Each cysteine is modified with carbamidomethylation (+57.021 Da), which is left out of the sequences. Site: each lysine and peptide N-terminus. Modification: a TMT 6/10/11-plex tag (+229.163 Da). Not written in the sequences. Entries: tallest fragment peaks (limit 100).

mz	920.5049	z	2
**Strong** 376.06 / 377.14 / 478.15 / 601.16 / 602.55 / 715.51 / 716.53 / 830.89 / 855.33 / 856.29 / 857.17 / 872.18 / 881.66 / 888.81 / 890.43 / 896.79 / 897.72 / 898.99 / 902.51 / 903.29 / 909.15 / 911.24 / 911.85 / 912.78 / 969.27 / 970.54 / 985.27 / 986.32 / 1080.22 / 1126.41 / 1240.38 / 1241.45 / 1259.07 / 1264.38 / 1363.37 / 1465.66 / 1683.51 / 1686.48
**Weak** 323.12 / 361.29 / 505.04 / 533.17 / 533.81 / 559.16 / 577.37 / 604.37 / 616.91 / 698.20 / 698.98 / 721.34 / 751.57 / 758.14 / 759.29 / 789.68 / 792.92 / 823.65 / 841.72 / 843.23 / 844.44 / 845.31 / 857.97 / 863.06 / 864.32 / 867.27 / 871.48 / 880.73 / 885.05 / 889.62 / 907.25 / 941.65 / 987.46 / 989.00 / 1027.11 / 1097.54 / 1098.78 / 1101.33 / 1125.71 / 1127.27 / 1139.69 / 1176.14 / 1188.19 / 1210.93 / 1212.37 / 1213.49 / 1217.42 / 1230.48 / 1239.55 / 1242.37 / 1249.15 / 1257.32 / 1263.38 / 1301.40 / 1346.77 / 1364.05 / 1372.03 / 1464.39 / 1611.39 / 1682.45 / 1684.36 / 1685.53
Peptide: FTVYDNGVNPQK
Conf.: 0.99
Precursor error: +1.1 ppm | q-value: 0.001 | Measured neutral mass: 1838.995 Da | Residues the ladder does not order: F1-T2, Y4-D5, G7-V8, P10-Q11
Interpreted peaks: 985.27 -> y7, 601.16 -> y3, 855.33 -> b5, 986.32 -> y7 13C, 376.06 -> y1, 969.27 -> b6, 715.51 -> y4, 911.24 -> p-H2O^2, 478.15 -> b2, 1263.38 -> y9, 559.16 -> b3-H2O, 871.48 -> y6, 577.37 -> b3, 698.20 -> y4-NH3, 1239.55 -> b9, 1464.39 -> b11

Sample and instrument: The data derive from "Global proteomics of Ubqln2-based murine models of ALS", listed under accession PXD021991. The study's record names Homo sapiens and Mus musculus. Sample conditions: material: hippocampus; tmt channels: Ubqln2 knockout and wild type littermates mixed; method: TMT10-plex SPS-MS3, Orbitrap Fusion; fraction: 12. The peptides result from digestion with trypsin. Fragmentation by CID. Fragment m/z values are accurate only to about 0.5.